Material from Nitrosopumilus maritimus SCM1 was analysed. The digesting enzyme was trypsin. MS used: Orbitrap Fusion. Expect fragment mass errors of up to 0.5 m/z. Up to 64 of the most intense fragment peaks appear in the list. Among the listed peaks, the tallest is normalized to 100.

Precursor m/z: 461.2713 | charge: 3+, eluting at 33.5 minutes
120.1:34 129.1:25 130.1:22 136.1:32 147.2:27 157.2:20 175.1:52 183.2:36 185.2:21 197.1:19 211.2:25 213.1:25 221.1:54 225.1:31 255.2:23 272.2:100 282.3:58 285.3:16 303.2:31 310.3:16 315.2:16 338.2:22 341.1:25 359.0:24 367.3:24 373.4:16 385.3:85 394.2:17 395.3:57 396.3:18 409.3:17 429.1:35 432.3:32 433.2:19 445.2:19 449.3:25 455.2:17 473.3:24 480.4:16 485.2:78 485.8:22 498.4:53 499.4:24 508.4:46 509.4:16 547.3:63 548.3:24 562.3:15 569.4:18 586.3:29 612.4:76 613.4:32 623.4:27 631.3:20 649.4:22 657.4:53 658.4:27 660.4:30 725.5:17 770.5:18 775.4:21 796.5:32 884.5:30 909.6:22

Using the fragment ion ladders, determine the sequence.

For the precursor at m/z 461.2713 in charge state 3+, the neutral mass is 1380.792 Da.

y ions read from the C-terminal end; the starting point is water plus a proton (19.018):
y1 175.1: +156.1 = R
y2 272.2: +97.1 = P
y3 385.3: +113.1 = L/I
y4 498.4: +113.1 = L/I
y5 612.4: +114.0 = N
y6 725.5: +113.1 = L/I
y7 796.5: +71.0 = A
y8 909.6: +113.1 = L/I
Interval from the last y ion to the full peptide (MH+): 472.2 = a gap (residues unknown)

b ions: N-terminus first, starting mass one proton (1.007):
b 473.3: +472.3 = a gap (residues unknown)
b 586.3: +113.0 = L/I
b 657.4: +71.1 = A
b 770.5: +113.1 = L/I
b 884.5: +114.0 = N

These steps get as far as <gap 472.3>LALNLLPR, leaving the gaps open. L = Leu or Ile.

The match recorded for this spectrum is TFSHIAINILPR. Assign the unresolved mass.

472.3: TFSH, 472.207 by calculation
The whole peptide comes to 1380.788 Da, against 1380.792 measured.

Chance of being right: 0.99
Ion assignments: 120.1 = F immonium, 157.2 = y1-H2O, 175.1 = y1, 221.1 = a2, 255.2 = y2-NH3, 272.2 = y2, 385.3 = y3, 445.2 = a4, 455.2 = b4-H2O or y8(2+), 473.3 = b4, 480.4 = y4-H2O, 498.4 = y4, 586.3 = b5, 612.4 = y5, 613.4 = y5 13C, 657.4 = b6, 658.4 = b6 13C, 725.5 = y6, 770.5 = b7, 796.5 = y7, 884.5 = b8, 909.6 = y8